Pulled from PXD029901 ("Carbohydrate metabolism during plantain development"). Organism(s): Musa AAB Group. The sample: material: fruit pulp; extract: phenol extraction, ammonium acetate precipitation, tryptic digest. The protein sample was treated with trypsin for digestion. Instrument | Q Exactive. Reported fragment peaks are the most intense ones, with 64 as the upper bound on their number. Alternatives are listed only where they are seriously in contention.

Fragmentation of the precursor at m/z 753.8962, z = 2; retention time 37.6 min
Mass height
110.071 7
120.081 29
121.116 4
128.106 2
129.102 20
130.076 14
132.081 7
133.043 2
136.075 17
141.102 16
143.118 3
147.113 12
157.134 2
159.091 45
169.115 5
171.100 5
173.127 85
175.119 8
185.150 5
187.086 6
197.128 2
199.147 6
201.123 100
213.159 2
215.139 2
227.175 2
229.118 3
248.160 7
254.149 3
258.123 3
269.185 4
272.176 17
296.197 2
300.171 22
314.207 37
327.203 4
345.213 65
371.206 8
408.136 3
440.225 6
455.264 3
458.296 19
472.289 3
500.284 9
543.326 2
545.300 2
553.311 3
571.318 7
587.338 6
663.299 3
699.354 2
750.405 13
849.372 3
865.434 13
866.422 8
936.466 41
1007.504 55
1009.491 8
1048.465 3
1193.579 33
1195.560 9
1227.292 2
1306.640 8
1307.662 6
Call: SILWAADYELPTK
Confidence: 99%
Modifications: none | Elemental formula: C71H107N15O21 | Calculated mass: 1505.7766 Da | Precursor mass error: +0.8 ppm | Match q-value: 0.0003 | Observed mass: 1505.778 Da | Order not fixed by the main ion series: S1-I2
Marked peaks: y1 = 147.11, y2 = 248.16, y3 = 345.21, y4 = 458.30, y5 = 587.34, y6 = 750.41, y7 = 865.43, y8 = 936.47, y9 = 1007.50, y10 = 1193.58, b2 = 201.12, b3 = 314.21, b4 = 500.28, b5 = 571.32, y1-H2O = 129.10, y3-H2O = 327.20, b3-H2O = 296.20, b5-H2O = 553.31, a2 = 173.13, a4 = 472.29, a5 = 543.33, internal IL = 227.18, internal WA = 258.12, internal LW-CO = 272.18, internal LW = 300.17, internal LWA = 371.21, internal DYE = 408.14, Imm-Y = 136.08, Imm-W = 159.09